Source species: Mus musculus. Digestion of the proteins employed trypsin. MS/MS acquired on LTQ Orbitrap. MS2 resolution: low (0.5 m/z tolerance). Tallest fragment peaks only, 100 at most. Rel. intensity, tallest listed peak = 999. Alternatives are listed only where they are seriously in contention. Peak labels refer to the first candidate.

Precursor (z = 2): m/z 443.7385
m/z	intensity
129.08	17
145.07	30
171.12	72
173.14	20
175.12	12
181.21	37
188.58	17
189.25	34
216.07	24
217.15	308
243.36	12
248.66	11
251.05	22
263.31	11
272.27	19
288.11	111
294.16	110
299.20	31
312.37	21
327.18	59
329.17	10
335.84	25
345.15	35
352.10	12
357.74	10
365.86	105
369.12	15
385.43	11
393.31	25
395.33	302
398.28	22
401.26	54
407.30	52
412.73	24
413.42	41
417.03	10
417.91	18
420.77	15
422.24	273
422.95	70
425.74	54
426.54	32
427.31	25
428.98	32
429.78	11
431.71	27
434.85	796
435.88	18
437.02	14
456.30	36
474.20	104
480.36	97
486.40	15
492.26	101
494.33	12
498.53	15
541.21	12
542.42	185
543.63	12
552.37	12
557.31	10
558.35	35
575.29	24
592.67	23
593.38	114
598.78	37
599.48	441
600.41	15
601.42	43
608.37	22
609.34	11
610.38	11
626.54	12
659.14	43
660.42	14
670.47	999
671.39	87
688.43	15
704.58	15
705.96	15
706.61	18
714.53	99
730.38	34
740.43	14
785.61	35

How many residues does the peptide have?
A total of 8 residues.

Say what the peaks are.
181.21 y1, 294.16 y2, 395.33 y3, 542.42 y4, 599.48 y5, 670.47 y6, 335.84 y6(2+), 785.61 y7, 393.31 y7(2+), 217.15 b2, 288.11 b3, 345.15 b4, 492.26 b5, 593.38 b6, 327.18 b4-H2O, 474.20 b5-H2O, 575.29 b6-H2O, 434.85 p-H2O(2+), 600.41 y5 isotope, 671.39 y6 isotope

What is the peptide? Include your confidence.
{"TDAGFTLR(+6.02)": 0.99}

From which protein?
Vinculin (Vcl, Q64727), residues 1050 to 1057.

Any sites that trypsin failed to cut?
Missed cleavages: none.

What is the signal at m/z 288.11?
m/z 288.11 is identified as b3, representing the first 3 residues (TDA), charge 1+.